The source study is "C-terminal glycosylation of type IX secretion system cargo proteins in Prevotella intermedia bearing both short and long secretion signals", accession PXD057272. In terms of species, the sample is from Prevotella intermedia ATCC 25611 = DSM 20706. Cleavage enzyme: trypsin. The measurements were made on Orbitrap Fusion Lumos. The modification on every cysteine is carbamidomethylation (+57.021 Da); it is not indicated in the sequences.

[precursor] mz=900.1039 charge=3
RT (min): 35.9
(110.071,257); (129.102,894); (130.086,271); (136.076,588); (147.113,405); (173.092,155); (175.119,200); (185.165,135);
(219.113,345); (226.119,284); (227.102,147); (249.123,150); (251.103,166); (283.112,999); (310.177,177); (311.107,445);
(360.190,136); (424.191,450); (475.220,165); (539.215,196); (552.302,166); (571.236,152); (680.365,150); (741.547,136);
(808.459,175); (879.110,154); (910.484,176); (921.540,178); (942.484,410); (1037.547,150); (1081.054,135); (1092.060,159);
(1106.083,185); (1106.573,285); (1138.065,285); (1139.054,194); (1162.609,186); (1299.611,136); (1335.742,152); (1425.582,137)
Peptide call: M[+15.9949]YIDYLGTDKM[+15.9949]TNAQIKQELYK
Conf.: high
Other possibilities: none in contention
PTMs: oxidation on M1 and oxidation on M11
Elemental formula: C119H188N28O39S2
Monoisotopic mass: 2697.3030 Da
Intensity explained: 63%
Cleavages seen: 11 of 21
Neutral mass: 2697.290 Da
Peak identities: y1-18 = 129.10 | y1-17 = 130.09 | immonium Y = 136.08 | y1 = 147.11 | a2 = 283.11 | y2 = 310.18 | b2 = 311.11 | b3-64 = 360.19 | b3 = 424.19 | b4-64 = 475.22 | b4 = 539.22 | y4 = 552.30 | y5 = 680.37 | y6 = 808.46 | y16-64^2+ = 910.48 | y7 = 921.54 | y16^2+ = 942.48 | y19^2+ = 1138.07 | y11 = 1335.74